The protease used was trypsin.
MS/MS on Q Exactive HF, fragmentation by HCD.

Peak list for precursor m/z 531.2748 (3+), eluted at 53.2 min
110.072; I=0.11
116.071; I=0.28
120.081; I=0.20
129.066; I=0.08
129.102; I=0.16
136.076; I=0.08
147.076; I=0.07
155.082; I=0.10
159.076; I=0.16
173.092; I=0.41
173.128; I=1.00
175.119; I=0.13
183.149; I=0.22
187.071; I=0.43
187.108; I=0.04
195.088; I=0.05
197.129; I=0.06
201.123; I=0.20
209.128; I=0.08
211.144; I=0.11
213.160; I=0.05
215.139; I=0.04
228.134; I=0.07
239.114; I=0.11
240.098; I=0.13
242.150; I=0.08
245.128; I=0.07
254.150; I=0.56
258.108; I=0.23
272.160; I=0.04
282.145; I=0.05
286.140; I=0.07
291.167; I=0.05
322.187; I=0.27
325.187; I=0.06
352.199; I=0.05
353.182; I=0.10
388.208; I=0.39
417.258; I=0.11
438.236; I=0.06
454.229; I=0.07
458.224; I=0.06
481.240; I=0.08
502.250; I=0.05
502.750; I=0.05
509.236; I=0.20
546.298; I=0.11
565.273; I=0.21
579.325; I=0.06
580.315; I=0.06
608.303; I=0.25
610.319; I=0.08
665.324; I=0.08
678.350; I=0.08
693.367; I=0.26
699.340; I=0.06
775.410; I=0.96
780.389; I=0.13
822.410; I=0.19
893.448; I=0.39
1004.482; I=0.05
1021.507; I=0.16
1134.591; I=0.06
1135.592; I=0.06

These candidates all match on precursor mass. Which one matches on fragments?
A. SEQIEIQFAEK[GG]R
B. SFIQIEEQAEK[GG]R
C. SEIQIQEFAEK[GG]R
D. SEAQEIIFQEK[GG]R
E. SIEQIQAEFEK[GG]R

SIEQIQAEFEK[GG]R, choice E.

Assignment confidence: confident, 99%
Interpreted peaks:
175.119,y1
417.258,y2
546.298,y3
693.367,y4
822.410,y5
893.448,y6
1021.507,y7
1134.591,y8
201.123,b2
458.224,b4
1004.482,y7-NH3
502.250,y7-H2O++
173.128,a2
120.081,immonium F
502.750,y7-H2O++ 13C
1135.592,y8 13C